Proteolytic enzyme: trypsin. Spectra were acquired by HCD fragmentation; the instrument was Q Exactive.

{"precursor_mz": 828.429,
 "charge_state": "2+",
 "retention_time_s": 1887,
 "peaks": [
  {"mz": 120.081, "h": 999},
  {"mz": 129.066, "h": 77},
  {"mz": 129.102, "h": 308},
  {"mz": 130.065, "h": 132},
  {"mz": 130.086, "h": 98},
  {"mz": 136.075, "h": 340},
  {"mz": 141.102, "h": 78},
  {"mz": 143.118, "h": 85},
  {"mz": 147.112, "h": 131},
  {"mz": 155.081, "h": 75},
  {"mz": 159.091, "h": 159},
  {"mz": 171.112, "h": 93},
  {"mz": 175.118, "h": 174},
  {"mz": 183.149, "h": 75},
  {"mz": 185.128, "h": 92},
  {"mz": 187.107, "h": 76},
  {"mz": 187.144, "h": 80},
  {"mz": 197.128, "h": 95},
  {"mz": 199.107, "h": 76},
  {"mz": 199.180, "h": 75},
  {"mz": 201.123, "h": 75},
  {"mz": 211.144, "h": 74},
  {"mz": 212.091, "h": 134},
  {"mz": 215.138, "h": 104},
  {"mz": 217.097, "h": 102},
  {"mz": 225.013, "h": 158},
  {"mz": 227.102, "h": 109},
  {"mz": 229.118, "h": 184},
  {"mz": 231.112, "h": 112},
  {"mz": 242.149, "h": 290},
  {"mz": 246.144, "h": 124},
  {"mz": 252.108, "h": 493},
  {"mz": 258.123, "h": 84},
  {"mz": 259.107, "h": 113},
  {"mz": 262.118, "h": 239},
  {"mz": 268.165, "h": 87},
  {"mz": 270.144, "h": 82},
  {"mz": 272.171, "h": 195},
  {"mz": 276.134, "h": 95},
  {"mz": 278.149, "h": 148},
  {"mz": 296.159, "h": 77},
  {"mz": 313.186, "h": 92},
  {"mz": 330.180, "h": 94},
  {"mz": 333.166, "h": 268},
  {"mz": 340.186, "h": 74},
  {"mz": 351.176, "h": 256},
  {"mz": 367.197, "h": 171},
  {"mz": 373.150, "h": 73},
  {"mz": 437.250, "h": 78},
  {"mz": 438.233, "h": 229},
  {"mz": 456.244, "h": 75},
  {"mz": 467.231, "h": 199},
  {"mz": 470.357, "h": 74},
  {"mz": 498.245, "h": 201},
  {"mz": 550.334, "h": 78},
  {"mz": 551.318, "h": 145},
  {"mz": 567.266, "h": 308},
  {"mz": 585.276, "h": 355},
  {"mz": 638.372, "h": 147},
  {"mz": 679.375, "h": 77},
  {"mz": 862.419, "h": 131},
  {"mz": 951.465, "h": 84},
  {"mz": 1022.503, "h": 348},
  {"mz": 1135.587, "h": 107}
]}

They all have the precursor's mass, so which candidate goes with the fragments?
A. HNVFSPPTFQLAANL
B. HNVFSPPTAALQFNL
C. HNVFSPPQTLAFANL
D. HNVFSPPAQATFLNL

Candidate B.

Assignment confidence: 99%
Assigned peaks:
ion	m/z
F immonium	120.081
b2	252.108
b5	585.276
b10	1022.503
b5-H2O	567.266
int(LQ)	242.149
b3-H2O	333.166
b3	351.176
int(FN)	262.118
int(PPTAA)	438.233
b4	498.245
b9-H2O++	467.231
y2-NH3	229.118
int(PPTA)	367.197
int(PPT-H2O)	278.149
int(PPTAAL)	551.318
b8-H2O	862.419
y2	246.144
b11	1135.587
int(QF)	276.134
int(PT-CO)	171.112
int(ALQ)	313.186
int(AL)	185.128
b9	951.465
int(PTA)	270.144
int(PPT)	296.159
int(PT)	199.107